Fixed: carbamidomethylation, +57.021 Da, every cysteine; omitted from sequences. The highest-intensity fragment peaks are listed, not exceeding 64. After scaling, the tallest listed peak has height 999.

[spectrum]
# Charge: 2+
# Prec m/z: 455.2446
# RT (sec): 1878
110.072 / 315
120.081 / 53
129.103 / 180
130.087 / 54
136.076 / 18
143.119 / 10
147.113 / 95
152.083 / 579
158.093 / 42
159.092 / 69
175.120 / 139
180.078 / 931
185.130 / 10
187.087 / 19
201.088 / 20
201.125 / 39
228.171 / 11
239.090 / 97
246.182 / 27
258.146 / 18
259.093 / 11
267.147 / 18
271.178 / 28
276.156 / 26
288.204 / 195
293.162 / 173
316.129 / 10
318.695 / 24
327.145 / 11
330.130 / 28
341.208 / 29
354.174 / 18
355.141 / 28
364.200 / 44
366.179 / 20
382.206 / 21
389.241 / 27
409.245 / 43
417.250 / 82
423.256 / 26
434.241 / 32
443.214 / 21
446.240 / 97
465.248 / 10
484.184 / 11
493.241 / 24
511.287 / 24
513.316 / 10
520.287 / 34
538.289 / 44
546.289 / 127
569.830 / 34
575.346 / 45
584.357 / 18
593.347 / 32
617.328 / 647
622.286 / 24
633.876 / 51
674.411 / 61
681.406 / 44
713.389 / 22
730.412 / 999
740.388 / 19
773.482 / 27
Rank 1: (+42.01)-HLAEELR (prob. 0.99)
Elemental formula: C39H64N12O13; Calculated monoisotopic mass: 908.4716 Da; Explained intensity: 76%; Backbone bonds with an ion: 6 of 6; Stretches of unproven order: none
Fragment annotation:
175.120 → y1
288.204 → y2
417.250 → y3
546.289 → y4
617.328 → y5
730.412 → y6
180.078 → b1
293.162 → b2
364.200 → b3
493.241 → b4
622.286 → b5
158.093 → y1-NH3
271.178 → y2-NH3
713.389 → y6-NH3
152.083 → a1
465.248 → a4
446.240 → parent-H2O++
185.130 → int(LA)
201.088 → int(AE)
259.093 → int(EE)
330.130 → int(AEE)
443.214 → int(LAEE)
110.072 → immonium H

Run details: The biological material was derived from Homo sapiens. Protein cleavage by trypsin. Fragment ions were generated by HCD.